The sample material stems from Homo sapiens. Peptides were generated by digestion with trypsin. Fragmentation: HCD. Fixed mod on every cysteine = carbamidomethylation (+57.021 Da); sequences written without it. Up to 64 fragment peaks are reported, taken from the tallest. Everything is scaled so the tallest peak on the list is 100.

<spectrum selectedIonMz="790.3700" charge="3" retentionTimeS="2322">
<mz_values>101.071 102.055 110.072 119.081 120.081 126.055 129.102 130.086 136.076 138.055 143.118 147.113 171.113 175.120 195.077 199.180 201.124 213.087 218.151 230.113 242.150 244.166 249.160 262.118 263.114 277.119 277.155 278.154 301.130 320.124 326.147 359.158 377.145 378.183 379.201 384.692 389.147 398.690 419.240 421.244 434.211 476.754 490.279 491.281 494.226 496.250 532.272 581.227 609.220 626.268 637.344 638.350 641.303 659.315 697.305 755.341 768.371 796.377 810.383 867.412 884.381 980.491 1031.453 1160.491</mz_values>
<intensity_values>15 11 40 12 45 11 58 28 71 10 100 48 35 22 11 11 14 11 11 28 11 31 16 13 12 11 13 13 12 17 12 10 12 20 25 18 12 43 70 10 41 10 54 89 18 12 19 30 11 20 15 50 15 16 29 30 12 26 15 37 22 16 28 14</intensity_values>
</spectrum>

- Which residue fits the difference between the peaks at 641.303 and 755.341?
  Here the gap is 114.038, a match for asparagine (N) with its residue mass of 114.043.

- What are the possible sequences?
  AVTSHYHAITQEFENFDTMK (confidence 99%)

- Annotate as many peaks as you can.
  y1+	147.113
y2+	278.154
y3+	379.201
y4+	494.226
y5+	641.303
y6+	755.341
y7+	884.381
y8+	1031.453
y9+	1160.491
b2+	171.113
b5+	496.250
b6+	659.315
b7+	796.377
b7++	398.690
b8+	867.412
b8++	434.211
b9+	980.491
y1-H2O+	129.102
y1-NH3+	130.086
b10-H2O++	532.272
a2+	143.118
a3+	244.166
int(VT)	201.124
int(TQ)	230.113
int(NF)	262.118
int(EF)	277.119
int(HY)	301.130
int(TSH)	326.147
int(TQE)	359.158
int(NFD)	377.145
immonium Q	101.071
immonium E	102.055
immonium H	110.072
immonium F	120.081
immonium Y	136.076

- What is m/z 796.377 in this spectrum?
  m/z 796.377 corresponds to b7+, i.e. the first 7 residues (AVTSHYH), charge 1+.

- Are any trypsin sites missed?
  No, none.

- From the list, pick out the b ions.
  b2, b5, b6, b7, b8 and b9.

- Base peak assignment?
  The annotation at m/z 143.118 is a2+, which stands for the first 2 residues (AV), charge 1+, minus CO.